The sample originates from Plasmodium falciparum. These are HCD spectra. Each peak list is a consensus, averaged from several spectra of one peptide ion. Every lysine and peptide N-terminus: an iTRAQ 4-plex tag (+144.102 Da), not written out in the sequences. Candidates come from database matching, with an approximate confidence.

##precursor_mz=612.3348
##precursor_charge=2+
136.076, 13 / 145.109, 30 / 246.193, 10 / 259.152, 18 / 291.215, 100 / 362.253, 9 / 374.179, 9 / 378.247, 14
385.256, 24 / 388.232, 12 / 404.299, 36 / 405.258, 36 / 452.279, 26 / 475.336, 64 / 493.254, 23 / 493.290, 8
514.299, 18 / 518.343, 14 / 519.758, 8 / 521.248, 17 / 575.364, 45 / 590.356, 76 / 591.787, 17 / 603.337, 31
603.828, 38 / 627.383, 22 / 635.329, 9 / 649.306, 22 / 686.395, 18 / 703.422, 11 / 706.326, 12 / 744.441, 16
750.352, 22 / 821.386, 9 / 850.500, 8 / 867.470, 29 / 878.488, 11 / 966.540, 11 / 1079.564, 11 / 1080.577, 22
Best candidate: DNFQGINK (99%)
Elemental formula: C48[13C]6H86N14[15N]2O16; Theoretical neutral mass: 1222.6550 Da; Share of listed intensity explained: 38%; Backbone bonds with an ion: 6 of 7; Protein: Protein PFC0760c (PFC0760c, O77384); Protein positions: 2931-2938; Species: Plasmodium falciparum; Order taken from the database: D1-N2
Assignments: 291.215 [y1+], 575.364 [y4+], 405.258 [y2+], 145.109 [cleaved tag], 493.254 [a3+], 649.306 [b4+], 686.395 [y5-NH3+], 521.248 [b3+], 518.343 [y3+], 706.326 [b5+], 388.232 [y2-NH3+], 703.422 [y5+], 374.179 [b2+]